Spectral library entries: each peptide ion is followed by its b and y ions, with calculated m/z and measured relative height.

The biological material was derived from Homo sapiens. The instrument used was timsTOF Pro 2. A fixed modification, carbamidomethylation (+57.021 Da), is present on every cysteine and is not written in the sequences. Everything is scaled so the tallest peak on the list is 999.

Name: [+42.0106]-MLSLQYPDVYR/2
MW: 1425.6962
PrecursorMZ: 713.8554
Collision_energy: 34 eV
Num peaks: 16
287.142 350 b2
338.182 251 y2
374.174 653 b3
437.251 114 y3
487.258 525 b4
552.278 123 y4
615.317 256 b5
649.330 999 y5
778.380 303 b6
812.394 568 y6
875.433 52 b7
940.452 819 y7
1053.536 62 y8
1089.529 104 b9
1140.568 185 y9
1253.652 118 y10

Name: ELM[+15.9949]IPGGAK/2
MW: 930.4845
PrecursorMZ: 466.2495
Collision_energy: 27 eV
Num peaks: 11
243.134 111 b2
275.171 33 y3
332.193 116 y4
390.169 90 b3
429.246 999 y5
503.253 59 b4
542.330 526 y6
689.365 413 y7
714.349 50 b7
785.386 11 b8
802.449 28 y8

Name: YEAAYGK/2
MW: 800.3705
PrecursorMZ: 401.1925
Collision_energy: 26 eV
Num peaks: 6
204.134 212 y2
293.113 233 b2
367.198 342 y3
438.235 187 y4
509.272 706 y5
638.314 999 y6

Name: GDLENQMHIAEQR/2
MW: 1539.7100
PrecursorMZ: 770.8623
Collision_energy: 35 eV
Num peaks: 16
286.140 126 b3
303.178 574 y2
415.182 781 b4
432.220 253 y3
503.257 815 y4
616.341 344 y5
657.284 379 b6
753.400 999 y6
788.324 597 b7
884.441 299 y7
925.383 815 b8
1012.499 287 y8
1038.467 505 b9
1109.504 574 b10
1126.542 126 y9
1238.547 471 b11

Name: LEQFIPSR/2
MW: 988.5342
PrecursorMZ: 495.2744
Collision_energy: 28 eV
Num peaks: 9
243.134 397 b2
359.204 746 y3
371.193 215 b3
472.288 349 y4
518.261 253 b4
619.356 488 y5
728.398 244 b6
747.415 999 y6
876.457 464 y7

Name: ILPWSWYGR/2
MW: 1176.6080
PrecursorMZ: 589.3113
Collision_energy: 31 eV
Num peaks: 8
395.204 210 y3
581.283 161 y4
597.340 332 b5
668.315 590 y5
854.394 524 y6
946.482 168 b7
951.447 999 y7
1064.531 35 y8

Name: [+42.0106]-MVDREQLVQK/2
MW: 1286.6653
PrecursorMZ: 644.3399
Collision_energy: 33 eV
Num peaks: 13
275.171 277 y2
374.240 225 y3
487.324 612 y4
544.255 359 b4
615.382 282 y5
673.297 72 b5
744.425 100 y6
801.356 999 b6
900.526 291 y7
914.440 655 b7
1013.508 636 b8
1015.553 401 y8
1141.567 205 b9

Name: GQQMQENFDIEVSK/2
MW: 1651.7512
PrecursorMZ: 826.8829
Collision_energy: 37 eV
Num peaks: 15
314.146 316 b3
333.213 854 y3
445.186 248 b4
462.256 461 y4
573.245 478 b5
690.367 999 y6
702.288 179 b6
951.478 410 y8
963.399 213 b8
1080.521 265 y9
1191.510 213 b10
1208.579 897 y10
1320.552 179 b11
1339.620 376 y11
1419.621 282 b12

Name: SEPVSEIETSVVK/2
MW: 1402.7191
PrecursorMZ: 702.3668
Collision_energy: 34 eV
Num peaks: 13
314.135 344 b3
413.203 999 b4
500.235 149 b5
533.329 246 y5
629.278 493 b6
662.372 266 y6
742.362 156 b7
775.456 65 y7
871.404 65 b8
904.499 311 y8
991.531 506 y9
1090.599 279 y10
1187.652 156 y11

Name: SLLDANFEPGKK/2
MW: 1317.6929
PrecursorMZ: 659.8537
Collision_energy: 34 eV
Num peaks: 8
429.282 443 y4
500.271 351 b5
705.393 146 y6
819.436 318 y7
890.473 999 y8
987.478 457 b9
1005.500 265 y9
1118.584 437 y10

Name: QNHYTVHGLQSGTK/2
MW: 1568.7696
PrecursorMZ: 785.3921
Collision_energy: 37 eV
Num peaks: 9
633.357 958 y6
644.279 489 b5
690.378 999 y7
743.347 877 b6
827.437 897 y8
1027.553 204 y10
1178.570 673 b10
1190.616 245 y11
1423.671 856 b13